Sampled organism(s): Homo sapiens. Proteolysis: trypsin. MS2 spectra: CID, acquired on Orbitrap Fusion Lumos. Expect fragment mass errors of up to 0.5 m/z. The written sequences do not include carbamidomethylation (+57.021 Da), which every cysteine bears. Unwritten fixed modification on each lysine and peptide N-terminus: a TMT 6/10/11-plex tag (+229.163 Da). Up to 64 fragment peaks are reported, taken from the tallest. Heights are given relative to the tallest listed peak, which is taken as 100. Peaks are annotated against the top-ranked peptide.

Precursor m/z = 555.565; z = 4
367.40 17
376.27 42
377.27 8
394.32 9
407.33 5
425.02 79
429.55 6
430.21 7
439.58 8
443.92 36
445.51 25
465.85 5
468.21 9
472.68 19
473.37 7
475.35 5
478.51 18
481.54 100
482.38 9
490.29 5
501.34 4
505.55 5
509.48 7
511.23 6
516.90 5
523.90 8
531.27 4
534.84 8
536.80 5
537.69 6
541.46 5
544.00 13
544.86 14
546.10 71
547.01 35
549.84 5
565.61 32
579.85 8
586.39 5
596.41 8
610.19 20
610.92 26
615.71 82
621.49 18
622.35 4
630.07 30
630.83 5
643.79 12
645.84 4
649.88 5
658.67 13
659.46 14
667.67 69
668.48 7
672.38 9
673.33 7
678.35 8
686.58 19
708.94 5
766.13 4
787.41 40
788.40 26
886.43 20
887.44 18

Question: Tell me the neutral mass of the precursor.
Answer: It is 2218.231 Da, since (m/z − 1.00728) × 4 gives that value.

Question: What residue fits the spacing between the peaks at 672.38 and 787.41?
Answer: The residue mass of aspartate (D) is 115.03, which matches the gap of 115.03.

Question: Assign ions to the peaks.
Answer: 376.27 = y1 +K, 367.40 = y2^2 +K, 425.02 = y3^2 +D, 481.54 = y4^2 +L, 546.10 = y5^2 +E, 667.67 = y7^2 +NE, 445.51 = y7^3, 478.51 = y8^3 +V, 430.21 = b2 +EA, 672.38 = b4 +EL, 787.41 = b5 +D, 886.43 = b6 +V, 443.92 = b6^2, 565.61 = b8^2 +NE, 630.07 = b9^2 +E, 686.58 = b10^2 +L, 531.27 = a3, 377.27 = y1+i, 788.40 = b5+i

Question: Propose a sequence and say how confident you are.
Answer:
- EAELDVNEELDKK, 0.99

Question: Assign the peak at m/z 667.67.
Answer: mz=667.67; ion=y7^2; description=the last 7 residues (NEELDKK), charge 2+

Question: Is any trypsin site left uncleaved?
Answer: 1, on the C-terminal side of K12.

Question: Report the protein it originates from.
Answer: Platelet-activating factor acetylhydrolase IB subunit beta (PAFAH1B1, P43034), residues 34 to 46.